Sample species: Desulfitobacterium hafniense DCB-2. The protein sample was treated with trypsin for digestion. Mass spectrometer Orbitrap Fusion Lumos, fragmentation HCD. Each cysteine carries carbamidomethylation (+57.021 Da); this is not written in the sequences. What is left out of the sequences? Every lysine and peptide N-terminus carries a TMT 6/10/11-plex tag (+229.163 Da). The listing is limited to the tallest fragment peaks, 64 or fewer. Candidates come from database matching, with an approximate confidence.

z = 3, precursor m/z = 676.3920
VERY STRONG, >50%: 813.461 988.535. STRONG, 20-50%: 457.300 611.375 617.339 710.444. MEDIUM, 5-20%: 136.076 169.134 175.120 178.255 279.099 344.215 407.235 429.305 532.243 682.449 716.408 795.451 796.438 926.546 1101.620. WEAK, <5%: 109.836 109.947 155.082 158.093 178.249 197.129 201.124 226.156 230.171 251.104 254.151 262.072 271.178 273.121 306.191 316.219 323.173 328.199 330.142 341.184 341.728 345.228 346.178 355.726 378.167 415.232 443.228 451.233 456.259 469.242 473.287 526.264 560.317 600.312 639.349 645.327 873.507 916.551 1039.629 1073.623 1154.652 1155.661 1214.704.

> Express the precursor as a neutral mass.
A neutral mass of 2026.154 Da follows from (m/z − 1.00728) × 3.

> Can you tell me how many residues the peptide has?
Residue count: 17.

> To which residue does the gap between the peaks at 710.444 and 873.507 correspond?
It works out to 163.063, which fits tyrosine (Y) (residue mass 163.063).

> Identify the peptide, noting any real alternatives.
NIPGVYDIIPVGSQGIR - 99%

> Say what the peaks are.
Y immonium (136.08), int PG (155.08), y1-NH3 (158.09), int PV-CO (169.13), y1 (175.12), int PV (197.13), cleaved tag (230.17), int YD-CO (251.10), int PGV (254.15), y2-NH3 (271.18), int GSQ (273.12), int YD (279.10), a1 (316.22), y3-NH3 (328.20), int GSQG (330.14), int PVGS (341.18), b1 (344.22), y3 (345.23), int VYD (378.17), y8^2+ (407.24), a2 (429.31), y4-NH3 (456.26), b2 (457.30), int PVGSQ (469.24), y4 (473.29), int PVGSQG (526.26), int PGVYD (532.24), y5 (560.32), y6-NH3 (600.31), b4 (611.38), y6 (617.34), int PGVYDI (645.33), a5 (682.45), b5 (710.44), y7 (716.41), y8-H2O (795.45), y8-NH3 (796.44), y8 (813.46), b6 (873.51), y9 (926.55), b7 (988.54), y10 (1039.63), a8 (1073.62), b8 (1101.62), y11 (1154.65), y11 iso1 (1155.66), b9 (1214.70)

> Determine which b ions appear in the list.
b1, b2, b4, b5, b6, b7, b8 and b9.

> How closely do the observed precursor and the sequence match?
Referenced to the computed m/z of 676.3877, the error is +6.3 ppm.

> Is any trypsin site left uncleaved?
No.

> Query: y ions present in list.
y1, y3, y4, y5, y6, y7, y8, y9, y10 and y11.